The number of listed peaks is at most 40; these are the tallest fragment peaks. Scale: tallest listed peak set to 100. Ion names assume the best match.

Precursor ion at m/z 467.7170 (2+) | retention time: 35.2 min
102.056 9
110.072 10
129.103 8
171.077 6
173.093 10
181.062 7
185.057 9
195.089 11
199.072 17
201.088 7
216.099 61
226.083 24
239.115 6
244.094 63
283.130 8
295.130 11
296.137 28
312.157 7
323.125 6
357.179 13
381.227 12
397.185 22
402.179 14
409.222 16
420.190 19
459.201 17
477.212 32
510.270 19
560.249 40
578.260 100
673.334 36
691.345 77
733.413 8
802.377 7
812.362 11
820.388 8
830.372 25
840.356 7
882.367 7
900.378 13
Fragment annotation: [(102.056, "immonium E"), (110.072, "immonium H"), (195.089, "internal GH"), (216.099, "a2"), (226.083, "b2-H2O"), (239.115, "internal HT"), (244.094, "b2"), (283.130, "y2"), (296.137, "internal TGH"), (357.179, "b3"), (397.185, "internal TGHT"), (402.179, "y3-H2O"), (409.222, "internal ITGH"), (420.190, "y3"), (459.201, "precursor-NH3^2"), (477.212, "y4"), (560.249, "y5-H2O"), (578.260, "y5"), (673.334, "y6-H2O"), (691.345, "y6"), (802.377, "y7-H2O"), (820.388, "y7")]
Proposed peptides:
  NEITGHTY | 99%
PTMs: none; Monoisotopic mass: 933.4192 Da; Mass error: +0.3 ppm; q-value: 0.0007; Precursor neutral mass: 933.419 Da; Order taken from the database: T7-Y8

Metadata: Taxon: Homo sapiens. Immunopeptidomics of HLA class I peptides from HCT116 colon cancer cells treated with the PRMT5 inhibitor T1-44 or DMSO vehicle. The aim is to find retained-intron-derived peptides presented on MHC class I after PRMT5 inhibition. Sample conditions: strain: HCT116; material: colon cancer cells. No digest: the peptides were measured without adding a protease. Data were collected on Orbitrap Fusion Lumos.